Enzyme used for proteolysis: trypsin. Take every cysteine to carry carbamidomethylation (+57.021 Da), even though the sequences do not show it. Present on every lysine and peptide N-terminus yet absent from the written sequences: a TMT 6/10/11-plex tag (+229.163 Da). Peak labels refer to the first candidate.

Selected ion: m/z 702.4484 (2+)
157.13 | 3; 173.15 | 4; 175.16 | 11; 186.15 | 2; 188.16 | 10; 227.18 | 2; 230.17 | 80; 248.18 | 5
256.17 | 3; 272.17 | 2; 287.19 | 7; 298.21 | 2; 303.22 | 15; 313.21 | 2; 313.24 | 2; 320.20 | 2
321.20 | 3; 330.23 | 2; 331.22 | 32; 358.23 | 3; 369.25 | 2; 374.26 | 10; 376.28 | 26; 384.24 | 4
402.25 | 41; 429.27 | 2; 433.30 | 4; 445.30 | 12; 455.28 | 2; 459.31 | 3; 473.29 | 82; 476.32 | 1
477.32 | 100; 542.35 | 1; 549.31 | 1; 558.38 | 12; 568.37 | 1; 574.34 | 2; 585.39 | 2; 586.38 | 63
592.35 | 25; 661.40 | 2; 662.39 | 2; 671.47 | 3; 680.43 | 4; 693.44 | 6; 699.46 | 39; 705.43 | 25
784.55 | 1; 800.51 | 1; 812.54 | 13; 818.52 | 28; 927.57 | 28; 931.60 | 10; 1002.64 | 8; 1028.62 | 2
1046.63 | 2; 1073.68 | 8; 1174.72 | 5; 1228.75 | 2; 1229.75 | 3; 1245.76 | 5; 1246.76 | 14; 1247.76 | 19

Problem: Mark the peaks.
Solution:
- y1 +K, 376.28
- y2 +T, 477.32
- y3 +D, 592.35
- y4 +L, 705.43
- y5 +L, 818.52
- y6 +I, 931.60
- y7 +A, 1002.64
- y8 +A, 1073.68
- b1 +T, 331.22
- b2 +A, 402.25
- b3 +A, 473.29
- b4 +I, 586.38
- b5 +L, 699.46
- b6 +L, 812.54
- b7 +D, 927.57
- b8 +T, 1028.62
- y2-H2O, 459.31
- y3-H2O, 574.34
- y5-H2O, 800.51
- b2-H2O, 384.24
- b3-H2O, 455.28
- b4-H2O, 568.37
- a1, 303.22
- a2, 374.26
- a3, 445.30
- a4, 558.38
- a6, 784.55
- p-H2O^2+, 693.44
- int(IL), 227.18
- int(AAI), 256.17
- int(AIL), 298.21
- int(AAIL), 369.25
- whole tag, 230.17

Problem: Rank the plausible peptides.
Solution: TAAILLDTK
Est. probability: 99%
Alternative assignments: none in contention

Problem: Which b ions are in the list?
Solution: b1, b2, b3, b4, b5, b6, b7 and b8.

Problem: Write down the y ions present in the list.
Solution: y1, y2, y3, y4, y5, y6, y7 and y8.